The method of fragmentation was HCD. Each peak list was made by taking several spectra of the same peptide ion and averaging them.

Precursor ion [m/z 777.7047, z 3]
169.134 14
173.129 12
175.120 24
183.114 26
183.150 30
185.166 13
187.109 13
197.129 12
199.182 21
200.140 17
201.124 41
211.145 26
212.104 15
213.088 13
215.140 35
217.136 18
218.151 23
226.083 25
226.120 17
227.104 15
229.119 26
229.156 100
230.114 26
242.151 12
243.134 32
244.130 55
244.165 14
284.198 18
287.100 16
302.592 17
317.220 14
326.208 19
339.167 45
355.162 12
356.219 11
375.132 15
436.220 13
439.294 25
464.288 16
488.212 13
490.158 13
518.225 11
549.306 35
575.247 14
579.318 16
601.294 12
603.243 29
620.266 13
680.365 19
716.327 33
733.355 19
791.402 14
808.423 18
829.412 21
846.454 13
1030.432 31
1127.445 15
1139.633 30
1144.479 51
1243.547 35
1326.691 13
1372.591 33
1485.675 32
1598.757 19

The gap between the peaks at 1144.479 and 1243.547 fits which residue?
Between the peaks lies a gap of 99.068, matching valine (V), for which the residue mass is 99.068.

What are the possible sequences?
IDGNYGIILEVNC(cys)QTDFVAK
Posterior probability: 99%

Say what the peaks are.
y9 = 1144.48, a2 = 201.12, y10 = 1243.55, b7-NH3 = 716.33, y11 = 1372.59, y12 = 1485.68, y8 = 1030.43, b6-NH3 = 603.24, b2 = 229.12, y2 = 218.15, b8-NH3 = 829.41, y6 = 680.37, b7 = 733.36, y13 = 1598.76, internal GII = 284.20, y7 = 808.42, y2-H2O = 200.14, y4 = 464.29, y5 = 579.32, internal DGN = 287.10, y9-NH3 = 1127.45, y7-NH3 = 791.40, y3 = 317.22, b6 = 620.27, internal ILE = 356.22

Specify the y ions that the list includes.
y2, y3, y4, y5, y6, y7, y8, y9, y10, y11, y12 and y13.

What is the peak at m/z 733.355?
The signal at m/z 733.355 is annotated b7: the first 7 residues (IDGNYGI), charge 1+.

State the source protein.
Elongation factor Ts (tsf, P0A6P1), residues 66 to 85.

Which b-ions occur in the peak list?
b2, b6 and b7.